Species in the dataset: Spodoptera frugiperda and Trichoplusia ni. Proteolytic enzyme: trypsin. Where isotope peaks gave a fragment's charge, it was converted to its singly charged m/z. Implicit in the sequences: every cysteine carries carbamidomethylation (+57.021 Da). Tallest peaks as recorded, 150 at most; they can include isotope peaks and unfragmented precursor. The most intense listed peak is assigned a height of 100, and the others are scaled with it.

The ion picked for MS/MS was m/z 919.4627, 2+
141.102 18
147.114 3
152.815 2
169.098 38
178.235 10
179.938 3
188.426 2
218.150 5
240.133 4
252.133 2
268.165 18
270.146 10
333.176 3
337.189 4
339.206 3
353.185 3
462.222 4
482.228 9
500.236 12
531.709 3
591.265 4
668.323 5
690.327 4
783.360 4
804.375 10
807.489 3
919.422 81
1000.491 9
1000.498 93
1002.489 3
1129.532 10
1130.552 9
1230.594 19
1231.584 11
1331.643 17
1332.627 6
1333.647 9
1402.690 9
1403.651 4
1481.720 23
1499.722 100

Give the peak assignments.
147.114,y1 +K
218.150,y2 +A
333.176,y3 +D
462.222,y4 +E
591.265,y5 +E
690.327,y6 +V
804.375,y7 +N
1000.491,y9 +PV
1129.532,y10 +E
1230.594,y11 +T
1331.643,y12 +T
1402.690,y13 +A
1499.722,y14 +P
268.165,b3 +VAP
339.206,b4 +A
1481.720,y14-H2O
141.102,int AP-CO
169.098,int AP
240.133,int APA
252.133,int PAT-H2O
270.146,int PAT
337.189,int APAP
500.236,int PATTE
668.323,int PVNVEE

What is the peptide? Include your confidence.
VAPAPATTEPVNVEEDAK
ID confidence: 0.99